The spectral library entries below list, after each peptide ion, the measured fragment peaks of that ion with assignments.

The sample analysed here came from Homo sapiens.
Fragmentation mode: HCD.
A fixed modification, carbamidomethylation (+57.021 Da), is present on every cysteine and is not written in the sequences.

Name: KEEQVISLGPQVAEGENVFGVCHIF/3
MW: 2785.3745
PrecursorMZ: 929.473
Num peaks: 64
101.071 27 Q immonium
102.055 17 E immonium
104.053 16
110.072 25 H immonium
115.087 26
120.081 64 F immonium
129.102 21
136.076 39
143.118 18 int. LG-CO
147.113 20
169.133 18
171.113 25 int. LG
185.165 29 int. VI-CO
197.129 20
199.181 36
201.087 17 int. AE
201.123 21 int. IS
213.161 19 int. VI
226.119 41 int. PQ
227.176 20
228.134 20 int. QV
283.140 32 int. GPQ
298.098 29 int. CH
411.179 18 int. CHI
416.231 22 y3
440.288 35
540.170 24
567.272 25
576.259 50 y4
601.254 17
605.328 26 b11++
614.315 40 b5
639.233 28
654.862 33 b12++
675.327 17 y5
711.419 18
714.342 30
727.401 88 b6
732.350 62 y6
814.434 33 b7
817.919 42
846.378 16
879.418 100 y7
906.944 19
907.459 17
909.516 16 b8-H2O
913.479 26
927.518 68 b8
954.482 25 b18++
978.477 24 y8
984.537 47 b9
1007.554 22
1076.539 32
1081.584 17 b10
1082.582 20 b10 iso1
1085.536 31
1092.534 29 y9
1195.621 24
1209.648 24 b11
1210.654 25 b11 iso1
1278.593 50 y11
1308.703 20 b12
1407.633 29 y12
1478.667 36 y13
Probability correct: 99%

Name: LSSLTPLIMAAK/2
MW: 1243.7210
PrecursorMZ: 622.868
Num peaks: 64
86.097 100 L/I immonium
110.072 16
120.081 57
129.102 30 y1-H2O
130.086 17 y1-NH3
147.113 34 y1
155.118 13
173.128 36 a2
183.114 10 b2-H2O
183.149 68 int. PL-CO
199.054 18
199.180 11 int. LI-CO
201.123 31 b2
203.121 9
211.144 33 int. PL
215.138 8 int. LT
218.150 5 y2
227.048 33
227.175 10 int. LI
231.116 8
252.134 7
270.145 34 b3-H2O
280.165 7
288.155 6 b3
289.186 6 y3
294.180 12
296.106 9
298.176 19
302.171 6 int. SLT
324.227 8 int. PLI
352.198 5
353.183 5
370.208 7
371.190 8
372.230 9 y7++
389.202 5 int. SSLT
420.226 14 y4
422.751 5 y8++
425.275 5 int. LTPL
455.269 5 int. PLIM
513.807 18 y10-H2O++
526.303 6 int. PLIMA
533.312 9 y5
558.288 5
570.762 88
589.240 5
686.349 5
700.273 21
743.446 66 y7
815.400 6
817.421 5
819.335 8
833.408 8
844.496 31 y8
847.344 26
902.428 6
914.470 21
957.577 9 y9
966.418 6
994.418 11
1015.504 8
1033.532 18
1044.612 15 y10
1131.646 13 y11
Probability correct: 99%

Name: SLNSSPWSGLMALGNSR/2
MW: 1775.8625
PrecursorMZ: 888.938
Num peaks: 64
173.128 12 a2
175.119 5 y1
199.180 5
201.123 11 b2
202.082 6 int. NS
225.098 6
227.175 6
228.134 4 int. LN
256.146 5 int. PW-CO
271.104 3
284.139 6 int. PW
310.212 5
315.166 8 b3
328.222 3
357.176 4
371.171 5 int. SPW
381.250 7
384.187 4 b4-H2O
385.243 4
399.260 5
402.197 4 b4
433.215 16 y4
436.184 3
448.252 3
453.209 5
471.220 7 b5-H2O
489.230 3 b5
498.328 4
500.227 4
513.296 3
546.300 11 y5
613.309 5
617.335 15 y6
620.330 4
644.827 14 y12++
674.348 13
675.343 3
739.476 4
748.377 16 y7
761.378 21
833.389 7
856.444 3
861.459 5 y8
880.966 7
918.482 24 y9
924.442 32
946.562 7
1005.515 27 y10
1037.525 26
1150.608 17
1166.651 8
1191.588 10 y11
1257.652 3
1261.650 5
1262.638 3
1271.631 3
1278.669 21
1280.661 5
1288.645 100 y12
1375.682 14 y13
1377.725 8
1426.789 4
1448.773 4
1462.709 9 y14
Probability correct: 99%

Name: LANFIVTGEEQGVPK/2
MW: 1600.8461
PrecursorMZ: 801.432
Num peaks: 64
110.072 7
120.081 17 F immonium
127.086 6
129.102 26 y1-H2O
130.087 7 y1-NH3
147.113 19 y1
157.134 17 a2
175.119 25
185.129 39 b2
185.164 7 int. IV-CO
186.087 15 int. AN
199.179 6
201.124 8 int. VT
210.025 61
212.041 16
213.160 14 int. IV
226.155 18 y2-H2O
233.165 10 int. FI-CO
234.124 36 int. NF-CO
244.166 100 y2
261.158 16 int. FI
262.118 29 int. NF
268.012 8
285.040 15
285.154 7 int. QGV
299.172 93 b3
318.121 8
326.244 15
333.156 26 int. ANF
353.181 10
362.203 19
375.203 27 int. NFI
400.258 13 y4
401.217 22
417.161 7 int. TGEE
418.245 46 a4
429.212 14 b4-NH3
446.240 52 b4
474.275 7
476.290 7
514.304 22
527.124 12
528.310 10 y5
531.332 9 a5
542.295 7 b5-NH3
559.323 11 b5
589.375 10
600.256 7
602.241 7
657.361 7 y6
673.320 8
683.298 10
684.285 6
701.309 29
786.386 6
791.370 14
843.421 28 y8
944.468 50 y9
963.416 23
964.408 7
1043.537 62 y10
1076.501 12
1156.622 25 y11
1191.525 21
Probability correct: 99%